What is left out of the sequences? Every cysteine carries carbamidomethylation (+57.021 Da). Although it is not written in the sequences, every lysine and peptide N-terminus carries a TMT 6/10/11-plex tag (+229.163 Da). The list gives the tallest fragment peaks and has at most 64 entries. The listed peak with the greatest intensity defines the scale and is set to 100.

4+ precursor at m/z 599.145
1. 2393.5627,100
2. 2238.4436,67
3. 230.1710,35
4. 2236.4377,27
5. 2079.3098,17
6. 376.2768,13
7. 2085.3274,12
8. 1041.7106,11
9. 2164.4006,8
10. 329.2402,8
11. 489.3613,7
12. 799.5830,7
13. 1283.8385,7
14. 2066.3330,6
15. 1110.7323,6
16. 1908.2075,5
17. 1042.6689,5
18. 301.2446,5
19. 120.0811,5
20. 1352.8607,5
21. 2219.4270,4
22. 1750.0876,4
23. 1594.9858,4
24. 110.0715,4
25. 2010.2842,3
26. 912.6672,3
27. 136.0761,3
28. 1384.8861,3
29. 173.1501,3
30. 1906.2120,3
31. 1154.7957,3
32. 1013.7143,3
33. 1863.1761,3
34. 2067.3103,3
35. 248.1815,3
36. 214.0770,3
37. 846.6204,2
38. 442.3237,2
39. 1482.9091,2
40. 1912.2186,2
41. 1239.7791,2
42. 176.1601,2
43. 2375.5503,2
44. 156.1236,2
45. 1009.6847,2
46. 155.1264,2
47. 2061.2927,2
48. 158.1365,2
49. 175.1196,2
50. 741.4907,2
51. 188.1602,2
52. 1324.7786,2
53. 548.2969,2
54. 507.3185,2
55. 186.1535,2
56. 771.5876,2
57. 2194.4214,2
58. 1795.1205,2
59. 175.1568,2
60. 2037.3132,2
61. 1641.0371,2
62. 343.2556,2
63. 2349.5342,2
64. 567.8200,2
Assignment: VLKIELETYKLK, 99%
Chemical formula: C102[13C]16H201N19[15N]4O27
Matched intensity: 51%
Bond coverage: 11 of 11
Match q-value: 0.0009
Taxon: Homo sapiens
Order taken from the database: none
Assigned peaks: 2393.5627 [prec], 230.1710 [tag ion], 376.2768 [y1], 1041.7106 [b5], 329.2402 [b1], 489.3613 [y2], 799.5830 [b3], 1283.8385 [b7], 1110.7323 [y5], 301.2446 [a1], 1352.8607 [y7], 1594.9858 [y9], 912.6672 [b4], 136.0761 [Y immonium], 1384.8861 [b8], 1154.7957 [b6], 1013.7143 [a5], 846.6204 [y3], 442.3237 [b2], 1239.7791 [y6], 1009.6847 [y4], 771.5876 [a3]

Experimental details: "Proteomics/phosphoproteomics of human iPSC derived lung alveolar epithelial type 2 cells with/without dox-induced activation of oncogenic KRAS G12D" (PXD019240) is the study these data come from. In terms of species, the sample is from Homo sapiens. Sample conditions: strain: iPSC line with NKX2-1 GFP and SFTPC tdTomato reporters; material: iPSC-derived alveolar epithelial type 2 cells; genotype: doxycycline-inducible KRAS G12D in AAVS1; extract: whole proteome; tmt mix: doxycycline vs vehicle. Proteolysis: trypsin. MS used: Q Exactive HF-X. Fragments with a clear isotope pattern were recalculated as singly charged ions.